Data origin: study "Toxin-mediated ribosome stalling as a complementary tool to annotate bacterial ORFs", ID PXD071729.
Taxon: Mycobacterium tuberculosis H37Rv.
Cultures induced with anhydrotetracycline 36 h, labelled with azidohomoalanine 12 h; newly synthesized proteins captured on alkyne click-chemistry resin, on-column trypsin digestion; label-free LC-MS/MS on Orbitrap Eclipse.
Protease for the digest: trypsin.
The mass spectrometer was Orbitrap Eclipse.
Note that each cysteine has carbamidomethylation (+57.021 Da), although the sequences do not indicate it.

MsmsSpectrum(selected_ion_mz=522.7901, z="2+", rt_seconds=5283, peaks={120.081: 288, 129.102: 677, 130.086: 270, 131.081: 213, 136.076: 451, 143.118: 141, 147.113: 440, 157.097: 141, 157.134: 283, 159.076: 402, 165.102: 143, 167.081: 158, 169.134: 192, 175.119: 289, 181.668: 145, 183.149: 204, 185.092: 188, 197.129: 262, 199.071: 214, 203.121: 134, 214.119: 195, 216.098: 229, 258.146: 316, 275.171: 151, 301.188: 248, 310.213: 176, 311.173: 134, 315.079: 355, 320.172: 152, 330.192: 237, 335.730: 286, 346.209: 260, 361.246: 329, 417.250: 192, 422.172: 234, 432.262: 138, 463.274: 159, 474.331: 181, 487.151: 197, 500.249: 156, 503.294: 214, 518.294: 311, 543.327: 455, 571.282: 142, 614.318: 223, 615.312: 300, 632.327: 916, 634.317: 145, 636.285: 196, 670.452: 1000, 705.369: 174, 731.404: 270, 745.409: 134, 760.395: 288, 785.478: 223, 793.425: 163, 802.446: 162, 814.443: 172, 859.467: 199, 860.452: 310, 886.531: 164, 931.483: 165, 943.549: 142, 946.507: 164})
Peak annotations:
175.119,y1 +R
503.294,y5
860.452,y8 +DEL
931.483,y9 +A
157.134,a2
Best match: LADELGISAR
Confidence in the match: fairly confident, 85%
Modifications: none
Chemical formula: C44H77N13O16
Theoretical neutral mass: 1043.5611 Da
Mass error: +4.3 ppm
Share of listed intensity explained: 8%
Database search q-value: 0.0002
Protein match: D-inositol 3-phosphate glycosyltransferase (mshA, P9WMY7)
Precursor neutral mass: 1043.566 Da
Order taken from the database: D3-L5, G6-A9
Another precursor seems to contribute: TGTDPVITLK (2+, m/z 522.80): y1 147.113, b2 159.076, y3 361.246, y4 474.331, y6 670.452, y7 785.478, y9 943.549